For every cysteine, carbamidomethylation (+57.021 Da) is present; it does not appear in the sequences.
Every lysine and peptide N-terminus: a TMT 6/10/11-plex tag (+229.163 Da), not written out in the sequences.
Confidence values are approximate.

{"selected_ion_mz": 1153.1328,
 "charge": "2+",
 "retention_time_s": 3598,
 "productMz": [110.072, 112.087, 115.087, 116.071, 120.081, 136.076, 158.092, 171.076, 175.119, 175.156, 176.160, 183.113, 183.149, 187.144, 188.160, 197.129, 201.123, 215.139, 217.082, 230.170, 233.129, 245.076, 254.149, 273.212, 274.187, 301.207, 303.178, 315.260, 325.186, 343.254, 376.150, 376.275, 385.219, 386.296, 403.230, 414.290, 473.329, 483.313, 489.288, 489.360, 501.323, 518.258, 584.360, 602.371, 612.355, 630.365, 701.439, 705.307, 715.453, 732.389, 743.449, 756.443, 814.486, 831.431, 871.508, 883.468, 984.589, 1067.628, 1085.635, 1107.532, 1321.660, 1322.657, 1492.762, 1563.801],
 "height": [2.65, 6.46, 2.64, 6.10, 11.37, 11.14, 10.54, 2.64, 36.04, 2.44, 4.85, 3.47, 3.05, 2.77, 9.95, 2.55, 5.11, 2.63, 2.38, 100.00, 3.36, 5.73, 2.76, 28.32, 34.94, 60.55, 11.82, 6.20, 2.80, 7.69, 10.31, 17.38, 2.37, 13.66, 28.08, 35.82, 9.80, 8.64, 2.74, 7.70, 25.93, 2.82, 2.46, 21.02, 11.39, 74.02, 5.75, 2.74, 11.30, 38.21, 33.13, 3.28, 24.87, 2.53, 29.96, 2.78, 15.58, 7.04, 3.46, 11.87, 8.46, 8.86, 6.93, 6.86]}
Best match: ALSEIAGITLPYDTLDQ(+0.98)VR [firm]
Calculated mass: 2304.2416 Da
Error: +4.1 ppm
Share of listed intensity explained: 84%
Cleavages seen: 15 of 18
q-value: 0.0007
Precursor neutral mass: 2304.251 Da
Order not fixed by the main ion series: P11-D13, T14-L15
Annotation: 112.087 Imm-R-17; 136.076 Imm-Y; 158.092 y1-17; 175.119 y1; 183.113 internal-LS-18; 187.144 internal-IT-28; 197.129 internal-IT-18; 201.123 internal-LS; 215.139 internal-IT; 217.082 internal-SE; 230.170 cleaved tag; 245.076 internal-DQ(+0.98); 273.212 a1; 274.187 y2; 301.207 b1; 376.150 internal-PYD; 385.219 y3-18; 386.296 a2; 403.230 y3; 414.290 b2; 473.329 a3; 483.313 b3-18; 501.323 b3; 518.258 y4; 602.371 a4; 612.355 b4-18; 630.365 b4; 705.307 internal-PYDTLD; 715.453 a5; 732.389 y6; 743.449 b5; 814.486 b6; 871.508 b7; 984.589 b8; 1067.628 b9-18; 1085.635 b9; 1107.532 y9; 1321.660 y11; 1322.657 y11+i

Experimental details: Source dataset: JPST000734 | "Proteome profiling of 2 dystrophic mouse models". The sample comes from Mus musculus. Experimental condition: strain: C57BL/6 background; material: tibialis anterior muscle; health: mixed: healthy and Duchenne muscular dystrophy models; time: 16 weeks of age; multiplexed genotypes: wild type, mdx, mdx52 (3 mice each); fraction: IEF fraction 12. Digestion protease: trypsin. These are HCD spectra acquired on Q Exactive.